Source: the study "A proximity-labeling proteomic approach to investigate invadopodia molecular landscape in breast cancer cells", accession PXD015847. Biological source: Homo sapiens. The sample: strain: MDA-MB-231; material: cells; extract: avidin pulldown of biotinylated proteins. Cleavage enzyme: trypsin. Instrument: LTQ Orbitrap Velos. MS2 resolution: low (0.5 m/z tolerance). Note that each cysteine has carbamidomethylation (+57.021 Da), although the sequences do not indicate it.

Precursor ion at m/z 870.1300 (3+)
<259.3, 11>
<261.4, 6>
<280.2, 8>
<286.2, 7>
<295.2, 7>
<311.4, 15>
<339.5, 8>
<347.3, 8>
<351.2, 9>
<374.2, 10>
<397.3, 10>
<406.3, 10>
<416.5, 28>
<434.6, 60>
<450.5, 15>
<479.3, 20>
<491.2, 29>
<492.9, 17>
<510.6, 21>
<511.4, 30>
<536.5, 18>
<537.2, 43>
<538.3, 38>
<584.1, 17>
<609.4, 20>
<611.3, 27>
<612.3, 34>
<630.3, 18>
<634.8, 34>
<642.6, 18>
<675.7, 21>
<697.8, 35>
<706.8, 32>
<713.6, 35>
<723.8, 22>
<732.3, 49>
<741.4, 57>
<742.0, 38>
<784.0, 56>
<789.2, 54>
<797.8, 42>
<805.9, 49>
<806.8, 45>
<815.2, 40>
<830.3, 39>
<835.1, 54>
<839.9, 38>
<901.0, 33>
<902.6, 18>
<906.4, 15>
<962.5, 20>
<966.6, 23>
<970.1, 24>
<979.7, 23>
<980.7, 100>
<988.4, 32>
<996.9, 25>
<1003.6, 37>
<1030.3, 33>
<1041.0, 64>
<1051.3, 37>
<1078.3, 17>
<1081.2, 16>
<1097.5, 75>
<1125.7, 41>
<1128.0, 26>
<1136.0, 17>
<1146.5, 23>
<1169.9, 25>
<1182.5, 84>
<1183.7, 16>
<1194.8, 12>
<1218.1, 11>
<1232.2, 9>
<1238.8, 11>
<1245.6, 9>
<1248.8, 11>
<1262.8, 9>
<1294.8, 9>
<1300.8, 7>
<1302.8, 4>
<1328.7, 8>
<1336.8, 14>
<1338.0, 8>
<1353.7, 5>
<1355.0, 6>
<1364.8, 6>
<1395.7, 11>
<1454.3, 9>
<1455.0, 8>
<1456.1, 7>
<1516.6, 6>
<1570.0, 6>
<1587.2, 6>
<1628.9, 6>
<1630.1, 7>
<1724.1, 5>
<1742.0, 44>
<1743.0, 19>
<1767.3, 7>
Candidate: TNIRELFEEFDSFLPGAIIGIAR
Confidence: 0.99
Modifications: none
Theoretical neutral mass: 2607.3697 Da
Precursor error: -0.6 ppm
Matched intensity: 36%
Backbone bonds with an ion: 12 of 22
Protein's organism: Homo sapiens
Assigned peaks: 980.7 [y(10)]; 1182.5 [b(21)²⁺]; 1097.5 [b(19)²⁺]; 1041.0 [b(18)²⁺]; 434.6 [y(9)²⁺]; 741.4 [b(12)²⁺]; 1742.0 [b(14)]; 1125.7 [b(20)²⁺]; 815.2 [b(13)²⁺]; 1003.6 [b(8)]; 713.6 [y(7)]; 697.8 [b(11)²⁺]; 511.4 [y(5)-H2O]; 491.2 [y(10)²⁺]; 416.5 [y(4)]; 1128.0 [y(11)]; 1743.0 [b(14)+i]; 642.6 [y(6)]; 311.4 [b(3)-H2O]; 1218.1 [b(22)²⁺]; 1262.8 [b(10)-NH3]; 1628.9 [b(13)]; 1724.1 [b(14)-H2O]